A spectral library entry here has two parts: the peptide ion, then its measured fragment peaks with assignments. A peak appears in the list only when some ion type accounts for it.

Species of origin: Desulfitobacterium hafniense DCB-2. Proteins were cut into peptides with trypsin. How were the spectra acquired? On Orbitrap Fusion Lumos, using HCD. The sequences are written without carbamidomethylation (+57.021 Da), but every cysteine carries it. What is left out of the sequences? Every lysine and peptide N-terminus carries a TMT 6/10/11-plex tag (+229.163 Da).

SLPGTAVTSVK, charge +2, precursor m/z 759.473
155.082 6 internal PG
230.172 87 intact tag
238.120 6 internal PGT-H2O
256.131 12 internal PGT
289.209 29 a1
317.205 100 b1
327.169 15 internal PGTA
376.279 34 y1
402.294 37 a2
412.278 9 b2-H2O
426.238 8 internal PGTAV
430.289 43 b2
475.348 10 y2
527.287 4 internal PGTAVT
562.380 17 y3
657.416 5 a5
663.428 27 y4
685.414 10 b5
728.456 4 a6
756.451 17 b6
762.498 11 y5
833.536 6 y6
855.519 9 b7
991.604 6 y8
1088.659 28 y9
Est. probability: 0.99

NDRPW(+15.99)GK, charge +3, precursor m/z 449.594
112.088 14 imm(R-NH3)
230.171 100 intact tag
308.176 14 b3++
344.215 28 b1
376.278 28 y1
433.300 96 y2
444.769 16 y5++
459.243 69 b2
598.318 67 b3-NH3
617.364 22 y3-H2O
635.375 34 y3
732.428 39 y4
Est. probability: 0.85

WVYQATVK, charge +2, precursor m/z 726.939
136.077 4 imm(Y)
230.172 100 intact tag
292.131 7 internal YQ
376.278 37 y1
388.257 26 a1
391.200 3 internal VYQ
416.253 62 b1
475.348 17 y2
487.327 12 a2
515.322 41 b2
576.396 21 y3
647.434 24 y4
650.391 6 a3
678.386 23 b3
758.466 8 y5-NH3
775.493 15 y5
778.450 8 a4
806.445 27 b4
849.488 3 a5
877.483 18 b5
938.557 30 y6
950.536 3 a6
960.520 5 b6-H2O
978.531 14 b6
1037.626 17 y7
1059.590 4 b7-H2O
1077.600 4 b7
Est. probability: 0.99